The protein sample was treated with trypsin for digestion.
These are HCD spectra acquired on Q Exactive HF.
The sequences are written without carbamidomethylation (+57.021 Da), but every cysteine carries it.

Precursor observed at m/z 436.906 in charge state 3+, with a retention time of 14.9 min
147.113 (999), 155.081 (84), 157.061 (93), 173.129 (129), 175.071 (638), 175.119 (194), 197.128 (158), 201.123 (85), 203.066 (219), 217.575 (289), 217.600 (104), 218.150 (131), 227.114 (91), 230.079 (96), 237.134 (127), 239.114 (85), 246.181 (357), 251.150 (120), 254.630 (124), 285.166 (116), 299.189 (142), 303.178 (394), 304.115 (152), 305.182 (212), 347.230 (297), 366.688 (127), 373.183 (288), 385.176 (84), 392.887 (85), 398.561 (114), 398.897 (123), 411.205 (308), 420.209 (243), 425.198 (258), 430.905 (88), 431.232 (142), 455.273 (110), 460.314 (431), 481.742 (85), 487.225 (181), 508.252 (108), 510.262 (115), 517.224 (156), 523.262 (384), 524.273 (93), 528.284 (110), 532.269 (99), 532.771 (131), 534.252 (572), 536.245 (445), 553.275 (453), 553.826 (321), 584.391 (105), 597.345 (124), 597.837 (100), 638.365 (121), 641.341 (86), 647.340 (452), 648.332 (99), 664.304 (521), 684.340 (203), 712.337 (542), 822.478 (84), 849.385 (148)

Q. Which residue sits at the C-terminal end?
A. K, lysine.

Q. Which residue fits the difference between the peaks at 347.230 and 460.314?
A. For a gap of 113.084, the match is leucine or isoleucine (L/I), with residue mass 113.084.

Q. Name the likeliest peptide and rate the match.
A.
- DSQRPGAHLTVK (firm, 99%)

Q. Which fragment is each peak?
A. 147.113 -> y(1) | 155.081 -> int. PG | 173.129 -> int. TV-CO | 175.071 -> a(2) | 201.123 -> int. TV | 203.066 -> b(2) | 246.181 -> y(2) | 251.150 -> int. HL | 285.166 -> int. QR | 299.189 -> y(5)^2 | 347.230 -> y(3) | 398.561 -> y(11)^3 | 398.897 -> y(11)^3 isotope | 425.198 -> b(8)^2 | 430.905 -> parent-H2O^3 | 431.232 -> parent-NH3^3 | 460.314 -> y(4) | 481.742 -> b(9)^2 | 487.225 -> b(4) | 523.262 -> b(10)-H2O^2 | 532.269 -> b(10)^2 | 532.771 -> b(10)^2 isotope | 553.826 -> y(10)^2 | 597.345 -> y(11)^2 | 684.340 -> a(7) | 712.337 -> b(7) | 822.478 -> y(8) | 849.385 -> b(8)